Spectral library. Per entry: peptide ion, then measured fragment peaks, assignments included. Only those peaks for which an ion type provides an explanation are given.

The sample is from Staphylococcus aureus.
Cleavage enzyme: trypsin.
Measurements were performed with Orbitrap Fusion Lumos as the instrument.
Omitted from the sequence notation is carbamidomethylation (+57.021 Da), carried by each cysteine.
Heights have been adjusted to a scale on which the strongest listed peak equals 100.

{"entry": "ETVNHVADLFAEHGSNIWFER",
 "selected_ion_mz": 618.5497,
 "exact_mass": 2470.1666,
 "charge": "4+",
 "m_z": [110.07, 120.08, 159.09, 175.12, 201.12, 203.10, 213.09, 252.11, 287.13, 304.16, 338.14, 351.18, 396.16, 434.21, 451.23, 563.26, 581.27, 620.28, 637.31, 662.33, 664.32, 674.32, 676.67, 680.34, 733.37, 738.34, 750.39, 752.36, 794.89, 803.40, 848.39, 864.43, 866.40, 909.43, 933.47, 945.95, 951.47, 961.47, 991.45, 1008.49, 1108.54, 1145.55, 1256.58, 1274.61, 1308.62, 1309.61, 1345.63, 1445.68, 1492.70, 1502.71, 1589.74, 1703.78, 1721.80, 1791.85, 1816.85],
 "abundance": [11, 17, 39, 16, 3, 2, 5, 4, 3, 7, 3, 5, 4, 3, 81, 29, 3, 19, 100, 25, 4, 3, 3, 3, 10, 3, 4, 4, 2, 3, 49, 6, 6, 2, 5, 4, 12, 23, 3, 58, 5, 49, 6, 4, 10, 10, 22, 7, 42, 12, 22, 92, 27, 26, 20],
 "assignment": ["immonium H", "immonium F", "immonium W", "y1+", "internal TV", "a2+", "b2-H2O+", "internal NH", "y2-NH3+", "y2+", "internal AEH", "internal VNH", "internal HGSN", "y3-NH3+", "y3+", "b5-H2O+", "b5+", "y4-NH3+", "y4+", "b6-H2O+", "y11-H2O++", "b18+++", "y17+++", "b6+", "b7-H2O+", "y12-NH3++", "y5+", "b14-NH3++", "y13-NH3++", "y13++", "b8-H2O+", "y6+", "b8+", "b17-NH3++", "y7-H2O+", "y16++", "y7+", "b9-H2O+", "y8-NH3+", "y8+", "b10-H2O+", "y9+", "y10-H2O+", "y10+", "b12-H2O+", "b12-NH3+", "y11+", "b13-H2O+", "y12+", "b14-H2O+", "b15-H2O+", "b16-H2O+", "b16+", "y15+", "b17-H2O+"]}
ID confidence: secure